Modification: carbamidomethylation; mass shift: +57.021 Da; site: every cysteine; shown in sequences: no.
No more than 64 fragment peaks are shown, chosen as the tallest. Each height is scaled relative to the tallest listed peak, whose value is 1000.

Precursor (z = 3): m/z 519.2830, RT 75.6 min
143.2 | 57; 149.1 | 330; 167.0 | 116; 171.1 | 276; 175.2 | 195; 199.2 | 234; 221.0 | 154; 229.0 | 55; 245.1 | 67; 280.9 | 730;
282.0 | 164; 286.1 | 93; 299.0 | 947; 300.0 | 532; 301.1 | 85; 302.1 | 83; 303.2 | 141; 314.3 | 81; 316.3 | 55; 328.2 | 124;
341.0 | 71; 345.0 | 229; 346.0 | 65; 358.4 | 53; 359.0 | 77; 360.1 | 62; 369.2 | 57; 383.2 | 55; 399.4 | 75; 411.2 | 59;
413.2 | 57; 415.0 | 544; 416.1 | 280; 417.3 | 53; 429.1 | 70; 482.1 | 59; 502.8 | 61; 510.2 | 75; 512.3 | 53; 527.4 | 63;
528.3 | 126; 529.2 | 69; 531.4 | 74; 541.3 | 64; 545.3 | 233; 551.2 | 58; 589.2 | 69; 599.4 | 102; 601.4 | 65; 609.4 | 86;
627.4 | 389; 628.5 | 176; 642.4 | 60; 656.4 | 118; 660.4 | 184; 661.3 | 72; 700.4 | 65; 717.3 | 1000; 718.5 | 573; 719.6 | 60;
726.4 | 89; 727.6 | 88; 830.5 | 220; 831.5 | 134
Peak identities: 175.2 = y1 +R, 303.2 = y2 +Q, 545.3 = y4 +EI, 660.4 = y5 +D, 717.3 = y6 +G, 830.5 = y7 +I, 199.2 = b2 +VV, 328.2 = b3 +E, 512.3 = b5 +AL, 314.3 = b6^2 +D, 726.4 = b7 +V, 286.1 = y2-NH3, 528.3 = y4-NH3, 642.4 = y5-H2O, 171.1 = a2, 599.4 = a6, 627.4 = b6 or b12^2, 661.3 = y5 M+1, 718.5 = y6 M+1, 831.5 = y7 M+1
Top candidate: VVEALDVIGDEIQR
Match confidence: very high
Formula: C67H114N18O24
Share of listed intensity explained: 40%
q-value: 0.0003
Neutral mass: 1554.827 Da
Residues whose order the peaks leave open: A4-L5, E11-I12

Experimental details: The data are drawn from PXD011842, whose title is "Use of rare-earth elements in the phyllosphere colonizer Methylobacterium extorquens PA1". Sampled organism(s): Methylorubrum extorquens PA1. The sample: strain: PA1; material: bacterial cells. Digestion was done with trypsin. The instrument was Orbitrap Fusion, and the fragmentation method was HCD. Expect fragment mass errors of up to 0.5 m/z.